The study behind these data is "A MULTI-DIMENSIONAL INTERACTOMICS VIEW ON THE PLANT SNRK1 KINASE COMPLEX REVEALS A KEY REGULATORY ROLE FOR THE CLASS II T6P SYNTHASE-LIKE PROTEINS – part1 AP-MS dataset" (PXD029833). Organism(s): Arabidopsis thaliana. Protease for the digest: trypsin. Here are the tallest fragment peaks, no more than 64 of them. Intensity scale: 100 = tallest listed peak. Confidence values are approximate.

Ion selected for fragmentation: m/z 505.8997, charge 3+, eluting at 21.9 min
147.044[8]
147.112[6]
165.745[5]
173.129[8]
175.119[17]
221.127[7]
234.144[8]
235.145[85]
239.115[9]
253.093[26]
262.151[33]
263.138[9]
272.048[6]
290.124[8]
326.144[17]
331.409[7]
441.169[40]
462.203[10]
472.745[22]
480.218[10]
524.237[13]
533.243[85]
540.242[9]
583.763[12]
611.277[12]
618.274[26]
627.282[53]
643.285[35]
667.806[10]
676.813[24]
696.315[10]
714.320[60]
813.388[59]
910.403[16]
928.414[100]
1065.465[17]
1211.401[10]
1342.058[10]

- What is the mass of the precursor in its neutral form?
  1514.677 Da, found by subtracting 1.00728 from the m/z and multiplying the difference by 3.

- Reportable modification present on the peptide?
  Reportable modification: yes; dioxidation on W10.

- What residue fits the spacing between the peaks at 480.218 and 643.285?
  Observed difference: 163.067. Matching residue: tyrosine (Y). Residue mass: 163.063.

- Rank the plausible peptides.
  YVSTHDVAYW[Dioxidation]SR - fairly high, 90%

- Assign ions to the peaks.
  y7+ = 928.414 | y8++ = 533.243 | a2+ = 235.145 | y5+ = 714.320 | y6+ = 813.388 | y10++ = 627.282 | y4+ = 643.285 | y2+ = 262.151 | y10-H2O++ = 618.274 | internal HD = 253.093 | y11++ = 676.813 | internal STH = 326.144 | y8+ = 1065.465 | y1+ = 175.119 | y7-H2O+ = 910.403 | y8-H2O++ = 524.237 | y9++ = 583.763 | y5-H2O+ = 696.315 | y3-H2O+ = 462.203 | y11-H2O++ = 667.806 | y3+ = 480.218 | b2+ = 263.138 | internal TH = 239.115

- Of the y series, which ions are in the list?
  y1, y2, y3, y4, y5, y6, y7, y8, y9, y10 and y11.

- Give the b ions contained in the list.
  b2.